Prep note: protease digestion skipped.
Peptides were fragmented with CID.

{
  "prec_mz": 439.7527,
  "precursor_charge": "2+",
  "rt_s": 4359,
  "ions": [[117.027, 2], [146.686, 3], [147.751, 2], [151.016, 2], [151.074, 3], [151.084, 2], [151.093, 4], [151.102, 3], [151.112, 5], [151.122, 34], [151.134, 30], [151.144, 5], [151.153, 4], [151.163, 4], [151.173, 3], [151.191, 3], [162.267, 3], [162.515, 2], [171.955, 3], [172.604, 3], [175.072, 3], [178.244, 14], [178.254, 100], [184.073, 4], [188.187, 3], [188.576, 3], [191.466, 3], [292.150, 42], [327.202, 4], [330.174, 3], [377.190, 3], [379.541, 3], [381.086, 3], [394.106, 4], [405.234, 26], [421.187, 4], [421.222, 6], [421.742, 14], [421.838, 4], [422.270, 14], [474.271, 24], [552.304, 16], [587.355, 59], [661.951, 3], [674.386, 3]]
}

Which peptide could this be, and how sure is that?
ALAAFISSV
Conf.: 0.99

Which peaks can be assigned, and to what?
- b6, 587.36
- y3, 292.15
- y4, 405.23
- b5, 474.27
- y5, 552.30
- b4, 327.20
- b7, 674.39

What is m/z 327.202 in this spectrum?
That peak, m/z 327.202, is b4: the first 4 residues (ALAA), charge 1+.

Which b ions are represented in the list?
b4, b5, b6 and b7.

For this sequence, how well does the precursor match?
From the calculated m/z, 439.7527, an error of -0.1 ppm follows.